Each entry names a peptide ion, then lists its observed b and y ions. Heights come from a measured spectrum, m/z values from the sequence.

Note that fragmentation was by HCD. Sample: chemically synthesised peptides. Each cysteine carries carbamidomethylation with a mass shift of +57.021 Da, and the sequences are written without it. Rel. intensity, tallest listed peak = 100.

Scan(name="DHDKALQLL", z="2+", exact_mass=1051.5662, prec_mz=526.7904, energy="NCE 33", ions={132.102: (39, "y1"), 245.186: (60, "y2"), 253.093: (100, "b2"), 340.672: (15, "b6^2"), 368.120: (37, "b3"), 373.245: (5, "y3"), 404.701: (31, "b7^2"), 461.243: (30, "b8^2"), 469.277: (10, "y8^2"), 496.215: (21, "b4"), 567.252: (45, "b5"), 680.336: (57, "b6"), 685.461: (4, "y6"), 800.488: (25, "y7"), 808.395: (92, "b7"), 921.479: (15, "b8")})

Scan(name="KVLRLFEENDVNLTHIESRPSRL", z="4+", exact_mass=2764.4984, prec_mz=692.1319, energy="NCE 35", ions={132.102: (5, "y1"), 228.171: (5, "b2"), 358.214: (19, "y6^2"), 399.223: (2, "y10^3"), 422.735: (6, "y7^2"), 443.779: (5, "b7^2"), 472.288: (12, "y4"), 479.277: (12, "y8^2"), 497.356: (3, "b4"), 508.300: (8, "b8^2"), 547.807: (27, "y9^2"), 565.322: (6, "b9^2"), 584.311: (4, "y15^3"), 598.331: (49, "y10^2"), 610.440: (3, "b5"), 622.835: (30, "b10^2"), 654.873: (33, "y11^2"), 711.894: (100, "y12^2"), 713.380: (3, "b18^3"), 715.421: (7, "y6"), 757.508: (6, "b6"), 761.428: (31, "y13^2"), 797.764: (3, "b20^3"), 809.091: (6, "y20^3"), 818.942: (18, "y14^2"), 844.464: (3, "y7"), 846.786: (24, "y21^3"), 875.963: (13, "y15^2"), 879.808: (16, "y22^3"), 886.551: (10, "b7"), 1015.594: (7, "b8"), 1078.540: (4, "y18^2"), 1244.663: (11, "b10")})

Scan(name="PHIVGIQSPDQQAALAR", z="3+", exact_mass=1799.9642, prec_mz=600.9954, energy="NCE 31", ions={175.119: (28, "y1"), 235.119: (60, "b2"), 246.156: (17, "y2"), 309.192: (5, "b6^2"), 348.203: (23, "b3"), 359.240: (23, "y3"), 373.221: (17, "b7^2"), 416.737: (6, "b8^2"), 430.277: (40, "y4"), 447.271: (15, "b4"), 485.259: (100, "y9^2"), 501.314: (77, "y5"), 504.293: (43, "b5"), 522.777: (5, "b10^2"), 528.775: (32, "y10^2"), 586.807: (11, "b11^2"), 592.805: (6, "y11^2"), 617.377: (65, "b6"), 629.373: (51, "y6"), 686.354: (11, "b13^2"), 745.436: (24, "b7"), 757.432: (35, "y7"), 832.468: (41, "b8"), 872.458: (34, "y8"), 969.511: (66, "y9"), 1056.543: (24, "y10")})

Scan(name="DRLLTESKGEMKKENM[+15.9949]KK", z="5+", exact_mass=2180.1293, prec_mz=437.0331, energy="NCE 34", ions={147.113: (20, "y1"), 272.135: (69, "b2"), 275.208: (4, "y2"), 300.179: (4, "b5^2"), 351.525: (4, "y8^3"), 385.219: (100, "b3"), 397.215: (8, "y6^2"), 408.217: (2, "b7^2"), 413.546: (3, "y10^3"), 422.243: (2, "y3"), 456.244: (5, "y11^3"), 461.263: (5, "y7^2"), 485.255: (13, "y12^3"), 498.303: (47, "b4"), 500.775: (2, "b9^2"), 526.783: (10, "y8^2"), 528.269: (5, "y13^3"), 536.286: (5, "y4"), 561.952: (11, "y14^3"), 565.296: (5, "b10^2"), 591.305: (2, "y9^2"), 599.351: (6, "b5"), 599.646: (2, "y15^3"), 619.815: (25, "y10^2"), 665.329: (9, "y5"), 683.863: (6, "y11^2"), 727.379: (17, "y12^2"), 728.394: (10, "b6"), 793.424: (8, "y6")})

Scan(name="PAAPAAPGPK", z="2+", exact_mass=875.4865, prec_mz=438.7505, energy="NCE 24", ions={147.113: (3, "y1"), 169.097: (61, "b2"), 240.134: (64, "b3"), 244.166: (2, "y2"), 301.187: (1, "y3"), 319.187: (14, "y7^2"), 337.187: (2, "b4"), 354.706: (12, "y8^2"), 398.240: (14, "y4"), 408.224: (1, "b5"), 469.277: (3, "y5"), 479.261: (3, "b6"), 540.314: (5, "y6"), 637.367: (100, "y7"), 708.404: (60, "y8"), 779.441: (37, "y9")})

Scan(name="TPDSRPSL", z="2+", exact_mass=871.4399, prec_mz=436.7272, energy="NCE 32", ions={132.102: (2, "y1"), 199.108: (6, "b2"), 219.134: (1, "y2"), 279.138: (1, "b5^2"), 314.135: (1, "b3"), 316.187: (7, "y3"), 371.180: (1, "b7^2"), 386.203: (100, "y7^2"), 472.288: (3, "y4"), 557.268: (1, "b5"), 559.320: (56, "y5"), 674.347: (96, "y6"), 741.353: (1, "b7"), 771.400: (25, "y7")})

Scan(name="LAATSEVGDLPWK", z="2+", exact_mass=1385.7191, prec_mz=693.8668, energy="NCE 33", ions={147.113: (14, "y1"), 185.128: (56, "b2"), 256.166: (15, "b3"), 333.192: (14, "y2"), 357.213: (7, "b4"), 430.245: (100, "y3"), 444.245: (1, "b5"), 543.329: (29, "y4"), 573.288: (4, "b6"), 637.325: (3, "y12^2"), 658.356: (4, "y5"), 672.356: (2, "b7"), 715.377: (31, "y6"), 814.446: (22, "y7"), 844.405: (3, "b9"), 943.488: (14, "y8"), 1030.520: (24, "y9"), 1131.568: (14, "y10"), 1202.605: (15, "y11"), 1273.642: (5, "y12")})

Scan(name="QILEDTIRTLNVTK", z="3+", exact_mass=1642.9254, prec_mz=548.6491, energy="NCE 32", ions={147.113: (29, "y1"), 242.150: (7, "b2"), 248.160: (35, "y2"), 338.205: (5, "y6^2"), 347.229: (6, "y3"), 355.234: (1, "b3"), 416.256: (2, "y7^2"), 461.272: (5, "y4"), 472.798: (3, "y8^2"), 523.322: (33, "y9^2"), 574.356: (2, "y5"), 580.835: (58, "y10^2"), 645.357: (100, "y11^2"), 649.359: (1, "b11^2"), 675.404: (3, "y6"), 698.893: (1, "b12^2"), 701.899: (100, "y12^2"), 749.417: (3, "b13^2"), 758.441: (7, "y13^2"), 831.505: (2, "y7"), 1045.636: (1, "y9"), 1160.663: (3, "y10"), 1289.706: (1, "y11")})

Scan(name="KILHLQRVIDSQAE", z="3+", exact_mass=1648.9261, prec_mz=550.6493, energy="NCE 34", ions={148.060: (100, "y1"), 219.098: (40, "y2"), 242.186: (3, "b2"), 246.668: (1, "b4^2"), 303.210: (1, "b5^2"), 347.156: (1, "y3"), 355.270: (5, "b3"), 445.290: (5, "b7^2"), 492.329: (5, "b4"), 494.824: (6, "b8^2"), 551.366: (8, "b9^2"), 605.413: (2, "b5"), 608.880: (22, "b10^2"), 652.396: (27, "b11^2"), 704.881: (1, "y12^2"), 716.425: (26, "b12^2"), 733.472: (1, "b6"), 751.944: (7, "b13^2"), 761.423: (1, "y13^2"), 889.573: (1, "b7"), 988.641: (1, "b8"), 1101.725: (1, "b9"), 1216.752: (1, "b10")})

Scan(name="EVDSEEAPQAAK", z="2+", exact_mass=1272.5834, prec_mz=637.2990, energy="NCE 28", ions={147.113: (18, "y1"), 218.150: (14, "y2"), 229.118: (32, "b2"), 289.187: (17, "y3"), 344.145: (6, "b3"), 431.177: (5, "b4"), 514.298: (90, "y5"), 523.243: (6, "y10^2"), 560.220: (5, "b5"), 572.778: (17, "y11^2"), 585.336: (59, "y6"), 714.378: (80, "y7"), 760.300: (6, "b7"), 843.421: (29, "y8"), 930.453: (39, "y9"), 1045.480: (100, "y10")})

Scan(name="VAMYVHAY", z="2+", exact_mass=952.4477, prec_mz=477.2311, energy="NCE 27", ions={171.113: (59, "b2"), 182.081: (12, "y1"), 253.118: (4, "y2"), 302.153: (6, "b3"), 390.177: (46, "y3"), 392.178: (14, "y6^2"), 427.697: (1, "y7^2"), 465.217: (2, "b4"), 489.246: (19, "y4"), 652.309: (45, "y5"), 701.344: (2, "b6"), 783.349: (100, "y6"), 854.387: (67, "y7")})

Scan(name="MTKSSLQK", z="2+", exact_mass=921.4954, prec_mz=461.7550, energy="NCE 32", ions={147.113: (61, "y1"), 233.095: (24, "b2"), 275.171: (16, "y2"), 345.711: (25, "y6^2"), 361.190: (4, "b3"), 388.255: (11, "y3"), 396.235: (40, "y7^2"), 448.222: (4, "b4"), 475.287: (16, "y4"), 535.254: (5, "b5"), 562.320: (100, "y5"), 648.339: (12, "b6"), 690.414: (81, "y6"), 776.397: (14, "b7"), 791.462: (66, "y7")})